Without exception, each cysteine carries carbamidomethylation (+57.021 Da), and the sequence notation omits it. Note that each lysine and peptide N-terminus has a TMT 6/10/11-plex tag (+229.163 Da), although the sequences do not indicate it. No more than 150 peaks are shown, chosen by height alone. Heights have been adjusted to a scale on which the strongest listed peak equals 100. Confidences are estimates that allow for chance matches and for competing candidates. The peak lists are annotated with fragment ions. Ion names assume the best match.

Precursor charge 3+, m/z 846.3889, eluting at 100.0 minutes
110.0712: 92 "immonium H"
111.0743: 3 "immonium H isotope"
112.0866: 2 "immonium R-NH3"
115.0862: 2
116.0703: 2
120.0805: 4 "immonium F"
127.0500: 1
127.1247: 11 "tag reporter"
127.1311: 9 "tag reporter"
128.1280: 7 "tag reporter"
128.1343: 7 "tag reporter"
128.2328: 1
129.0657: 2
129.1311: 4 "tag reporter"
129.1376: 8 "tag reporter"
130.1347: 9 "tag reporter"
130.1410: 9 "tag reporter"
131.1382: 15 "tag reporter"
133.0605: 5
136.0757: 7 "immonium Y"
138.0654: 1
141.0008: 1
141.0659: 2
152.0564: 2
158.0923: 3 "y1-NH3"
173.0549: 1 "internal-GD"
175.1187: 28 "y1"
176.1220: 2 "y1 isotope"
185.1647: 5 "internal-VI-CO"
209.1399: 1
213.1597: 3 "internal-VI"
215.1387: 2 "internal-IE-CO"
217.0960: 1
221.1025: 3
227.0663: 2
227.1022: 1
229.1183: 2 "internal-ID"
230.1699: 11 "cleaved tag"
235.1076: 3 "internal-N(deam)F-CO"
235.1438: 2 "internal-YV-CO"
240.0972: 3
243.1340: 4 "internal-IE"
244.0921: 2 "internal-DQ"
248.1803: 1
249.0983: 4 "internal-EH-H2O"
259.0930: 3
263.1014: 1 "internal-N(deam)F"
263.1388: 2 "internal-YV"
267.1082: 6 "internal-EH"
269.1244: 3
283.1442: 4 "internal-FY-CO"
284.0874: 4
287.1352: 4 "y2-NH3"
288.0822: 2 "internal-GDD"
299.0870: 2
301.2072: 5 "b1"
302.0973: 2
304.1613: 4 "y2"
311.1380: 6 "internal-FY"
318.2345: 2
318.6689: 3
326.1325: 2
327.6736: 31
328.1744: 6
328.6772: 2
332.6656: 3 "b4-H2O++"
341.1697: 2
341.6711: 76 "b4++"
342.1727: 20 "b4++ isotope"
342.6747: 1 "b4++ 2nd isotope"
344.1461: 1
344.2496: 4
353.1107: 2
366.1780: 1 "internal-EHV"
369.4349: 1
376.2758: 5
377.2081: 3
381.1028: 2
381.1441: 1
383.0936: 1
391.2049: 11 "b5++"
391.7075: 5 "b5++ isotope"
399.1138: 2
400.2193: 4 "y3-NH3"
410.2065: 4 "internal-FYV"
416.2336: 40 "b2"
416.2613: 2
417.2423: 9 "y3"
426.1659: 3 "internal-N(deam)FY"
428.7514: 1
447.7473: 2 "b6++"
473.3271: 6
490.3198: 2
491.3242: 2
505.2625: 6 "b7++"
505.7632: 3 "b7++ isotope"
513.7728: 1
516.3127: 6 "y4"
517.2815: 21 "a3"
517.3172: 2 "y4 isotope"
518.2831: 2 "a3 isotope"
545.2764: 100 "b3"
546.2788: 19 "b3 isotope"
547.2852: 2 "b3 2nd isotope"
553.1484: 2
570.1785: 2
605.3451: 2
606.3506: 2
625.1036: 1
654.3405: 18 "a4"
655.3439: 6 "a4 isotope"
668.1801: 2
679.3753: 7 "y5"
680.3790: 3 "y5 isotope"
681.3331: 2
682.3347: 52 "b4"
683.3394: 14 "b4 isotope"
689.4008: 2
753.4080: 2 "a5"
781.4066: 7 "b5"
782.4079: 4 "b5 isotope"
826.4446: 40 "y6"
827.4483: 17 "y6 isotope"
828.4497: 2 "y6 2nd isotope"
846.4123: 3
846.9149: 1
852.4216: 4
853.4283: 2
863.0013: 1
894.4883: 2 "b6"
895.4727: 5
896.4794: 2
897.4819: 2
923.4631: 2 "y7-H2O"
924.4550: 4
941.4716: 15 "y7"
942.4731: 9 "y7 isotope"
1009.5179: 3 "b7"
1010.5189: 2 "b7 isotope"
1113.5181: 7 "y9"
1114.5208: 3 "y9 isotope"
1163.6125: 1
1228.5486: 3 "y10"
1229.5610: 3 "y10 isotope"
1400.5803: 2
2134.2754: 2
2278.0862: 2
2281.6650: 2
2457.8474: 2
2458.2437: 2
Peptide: ADEHVIDQGDDGDN(deam)FYVIER (confidence 0.99)
Mods: deamidation on N14; Error: -4.3 ppm; Backbone bonds with an ion: 16 of 19; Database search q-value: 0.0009; Protein: cAMP-dependent protein kinase type II-alpha regulatory subunit (PRKAR2A, P13861); Protein positions: 162-181; Neutral mass: 2536.145 Da; Residues the ladder does not order: Q8-D10, G12-D13

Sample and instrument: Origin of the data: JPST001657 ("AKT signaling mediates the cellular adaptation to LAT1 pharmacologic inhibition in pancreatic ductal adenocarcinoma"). Taxon: Homo sapiens. The sample: strain: MIA PaCa-2; material: cells. The peptides come from proteins digested with trypsin. Mass spectrometer: Q Exactive.